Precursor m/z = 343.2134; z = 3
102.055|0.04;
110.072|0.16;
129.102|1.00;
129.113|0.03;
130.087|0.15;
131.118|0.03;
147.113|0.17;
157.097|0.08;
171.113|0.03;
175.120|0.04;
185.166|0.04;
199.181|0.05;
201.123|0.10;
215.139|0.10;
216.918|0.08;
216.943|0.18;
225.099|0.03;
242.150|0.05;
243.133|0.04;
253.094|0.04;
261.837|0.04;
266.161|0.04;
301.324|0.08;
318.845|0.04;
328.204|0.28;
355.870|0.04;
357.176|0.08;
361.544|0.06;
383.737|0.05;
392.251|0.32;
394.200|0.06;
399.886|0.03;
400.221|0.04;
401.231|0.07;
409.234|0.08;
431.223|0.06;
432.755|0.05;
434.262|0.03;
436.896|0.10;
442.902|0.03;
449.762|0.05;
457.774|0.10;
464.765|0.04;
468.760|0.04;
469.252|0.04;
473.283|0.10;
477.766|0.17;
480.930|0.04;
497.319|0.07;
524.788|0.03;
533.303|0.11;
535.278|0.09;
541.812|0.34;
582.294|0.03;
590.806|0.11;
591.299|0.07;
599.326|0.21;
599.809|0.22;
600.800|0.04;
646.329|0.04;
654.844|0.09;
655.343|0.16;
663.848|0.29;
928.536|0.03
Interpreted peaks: 147.113 is y1 +K; 434.262 is y4 +SSL; 266.161 is y5(2+) +P; 401.231 is y7(2+) +RN; 457.774 is y8(2+) +I; 497.319 is b4; 129.102 is y1-18; 130.087 is y1-17; 432.755 is b8-17(2+); 199.181 is a2; 129.113 is immonium R
Interpretation: LIRNPSSLK, 90%
Elemental formula: C45H82N14O13 | Calculated monoisotopic mass: 1026.6186 Da | Mass error: -0.2 ppm | Intensity explained: 27% | Cleavages seen: 5 of 8 | Protein: Ephrin type-A receptor 5 (Epha5, Q60629) | Position in protein: 774-782 | Species: Mus musculus | Order not shown by the fragments: R3-N4, S6-L8

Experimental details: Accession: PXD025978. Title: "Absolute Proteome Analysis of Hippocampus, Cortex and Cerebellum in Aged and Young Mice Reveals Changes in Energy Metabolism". The sample is from Mus musculus. Sample details: strain: C57BL/10J; extract: SDS lysate, MED FASP LysC and trypsin digest. Cleaved with trypsin. MS/MS on Q Exactive HF, fragmentation by HCD.